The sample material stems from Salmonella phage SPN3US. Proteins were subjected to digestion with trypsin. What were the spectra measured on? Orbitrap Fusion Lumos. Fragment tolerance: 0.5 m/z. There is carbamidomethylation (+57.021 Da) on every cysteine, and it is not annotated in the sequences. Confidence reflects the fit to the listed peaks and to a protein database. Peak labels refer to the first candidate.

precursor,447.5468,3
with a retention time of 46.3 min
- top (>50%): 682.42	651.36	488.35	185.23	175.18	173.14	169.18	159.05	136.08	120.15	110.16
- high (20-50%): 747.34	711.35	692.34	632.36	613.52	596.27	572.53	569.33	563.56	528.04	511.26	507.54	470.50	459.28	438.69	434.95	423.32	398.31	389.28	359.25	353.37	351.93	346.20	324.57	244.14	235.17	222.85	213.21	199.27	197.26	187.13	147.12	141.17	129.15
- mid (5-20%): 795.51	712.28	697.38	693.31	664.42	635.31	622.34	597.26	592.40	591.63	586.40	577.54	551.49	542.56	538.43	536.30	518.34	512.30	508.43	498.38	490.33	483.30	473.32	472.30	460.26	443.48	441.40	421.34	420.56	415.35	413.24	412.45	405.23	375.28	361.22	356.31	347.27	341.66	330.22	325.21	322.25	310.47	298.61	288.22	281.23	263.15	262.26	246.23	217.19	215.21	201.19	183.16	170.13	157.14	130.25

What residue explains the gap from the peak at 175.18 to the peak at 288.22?
With a residue mass of 113.08, leucine or isoleucine (L/I) matches the gap of 113.04.

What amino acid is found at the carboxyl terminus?
Residue: arginine (R).

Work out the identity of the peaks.
120.15 -> imm(F), 159.05 -> b2, 173.14 -> y3++ or b4++, 175.18 -> y1, 288.22 -> y2, 389.28 -> b8-H2O++, 398.31 -> b8++, 459.28 -> y5, 460.26 -> y5 iso1, 470.50 -> b10++

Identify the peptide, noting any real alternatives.
TGADFGVM[+15.9949]SGGGIR
Assignment confidence: very likely

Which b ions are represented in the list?
b2, b8 and b10.

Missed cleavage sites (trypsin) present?
There are none.

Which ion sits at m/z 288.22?
The ion y2 accounts for m/z 288.22: the last 2 residues (IR), charge 1+.